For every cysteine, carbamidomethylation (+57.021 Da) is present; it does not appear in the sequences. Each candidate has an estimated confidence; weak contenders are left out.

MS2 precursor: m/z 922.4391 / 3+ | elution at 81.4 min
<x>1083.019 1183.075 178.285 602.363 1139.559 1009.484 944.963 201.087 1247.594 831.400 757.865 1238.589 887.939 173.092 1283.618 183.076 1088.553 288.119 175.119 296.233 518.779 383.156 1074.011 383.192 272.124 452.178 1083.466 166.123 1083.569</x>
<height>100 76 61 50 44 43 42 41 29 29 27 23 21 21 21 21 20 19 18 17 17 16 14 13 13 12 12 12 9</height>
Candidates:
1. EAAESLFENLFFSEDRYDLSAVGR - 99%
Modified residues: none
Theoretical neutral mass: 2764.2980 Da
Error: -0.9 ppm
Protein's organism: Escherichia coli
Measured neutral mass: 2764.295 Da
Peaks accounted for: {"1083.019": "y18^2", "1183.075": "y20^2", "602.363": "y6", "1139.559": "y19^2", "1009.484": "y17^2", "944.963": "y16^2", "201.087": "b2", "1247.594": "y21^2", "831.400": "y14^2", "757.865": "y13^2", "1238.589": "y21-H2O^2", "887.939": "y15^2", "173.092": "a2", "183.076": "b2-H2O", "288.119": "int AES", "175.119": "y1", "518.779": "y9^2", "383.156": "b4-H2O", "1074.011": "y18-H2O^2", "272.124": "b3"}

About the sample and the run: organism=Escherichia coli. Sample details: run type: fraction series; strain: K12; material: affinity pull-down eluate from cell lysate; genotype: SPA-tagged nusG; treatment: anti-FLAG pull-down, bait NusG; extract: sulfo-SDA crosslinked tryptic peptides, peptide size exclusion fraction; fraction: SEC fraction 08. Proteins were cut into peptides with trypsin. The data come from Orbitrap Fusion Lumos.